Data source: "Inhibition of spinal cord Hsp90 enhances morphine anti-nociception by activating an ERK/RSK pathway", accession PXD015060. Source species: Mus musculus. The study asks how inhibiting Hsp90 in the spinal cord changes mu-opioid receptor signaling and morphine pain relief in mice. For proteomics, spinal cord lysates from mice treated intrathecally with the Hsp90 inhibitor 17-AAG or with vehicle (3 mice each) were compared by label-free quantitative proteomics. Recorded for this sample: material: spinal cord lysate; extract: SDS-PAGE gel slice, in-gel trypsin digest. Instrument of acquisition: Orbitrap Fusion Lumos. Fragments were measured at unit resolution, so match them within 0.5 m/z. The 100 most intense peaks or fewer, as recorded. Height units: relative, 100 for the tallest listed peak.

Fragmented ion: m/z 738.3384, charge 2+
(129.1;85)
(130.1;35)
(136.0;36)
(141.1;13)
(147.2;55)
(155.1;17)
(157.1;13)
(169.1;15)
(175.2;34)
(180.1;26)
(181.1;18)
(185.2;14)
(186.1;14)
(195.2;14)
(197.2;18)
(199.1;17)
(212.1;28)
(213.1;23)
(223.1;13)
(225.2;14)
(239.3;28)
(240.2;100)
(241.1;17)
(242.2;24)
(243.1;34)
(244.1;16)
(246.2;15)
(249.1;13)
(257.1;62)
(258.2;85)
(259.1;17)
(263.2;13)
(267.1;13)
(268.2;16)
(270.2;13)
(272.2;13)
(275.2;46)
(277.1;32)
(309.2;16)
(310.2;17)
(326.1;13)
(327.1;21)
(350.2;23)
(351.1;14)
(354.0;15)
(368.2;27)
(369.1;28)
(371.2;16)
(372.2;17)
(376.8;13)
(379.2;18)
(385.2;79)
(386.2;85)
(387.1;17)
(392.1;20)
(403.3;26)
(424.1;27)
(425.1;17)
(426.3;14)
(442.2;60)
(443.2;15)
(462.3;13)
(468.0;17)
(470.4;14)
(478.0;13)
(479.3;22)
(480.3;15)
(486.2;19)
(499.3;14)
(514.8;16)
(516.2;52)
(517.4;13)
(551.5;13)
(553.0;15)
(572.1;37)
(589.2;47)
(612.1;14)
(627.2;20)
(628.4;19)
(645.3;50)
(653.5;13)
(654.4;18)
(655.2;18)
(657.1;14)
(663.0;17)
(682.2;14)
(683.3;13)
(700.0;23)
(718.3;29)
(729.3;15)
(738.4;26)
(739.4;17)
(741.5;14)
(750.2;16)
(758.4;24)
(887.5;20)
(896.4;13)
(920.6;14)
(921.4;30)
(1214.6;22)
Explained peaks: 147.2: y1 +K, 275.2: y2 +Q, 403.3: y3 +Q, 516.2: y4 +I, 645.3: y5 +E, 758.4: y6 +L, 887.5: y7 +E, 240.2: b2 +[-17.0265]-QQ, 327.1: b3 +S, 442.2: b4 +D, 589.2: b5 +M[+15.9949], 718.3: b6 +E, 129.1: y1-H2O, 257.1: y2-H2O, 258.2: y2-NH3, 385.2: y3-H2O, 386.2: y3-NH3, 499.3: y4-NH3, 223.1: b2-NH3, 309.2: b3-H2O, 310.2: b3-NH3, 424.1: b4-H2O, 572.1: b5-NH3, 212.1: a2, 729.3: p-H2O^2+, 387.1: y3-NH3 isotope, 443.2: b4 isotope, 517.4: y4 isotope
Peptide call: [-17.0265]-QQSDM[+15.9949]ELEIQQK
ID confidence: 0.99
Lower-ranked matches: -
Mods: ammonia loss on the N-terminus and oxidation on M5
Elemental formula: C60H98N16O25S
Matched intensity: 46%
Bonds covered: 10 of 11
Source protein: Isoleucine--tRNA ligase, mitochondrial (Iars2, Q8BIJ6)
Residues: 79-90
Measured neutral mass: 1474.662 Da
Order not fixed by the main ion series: Q1-Q2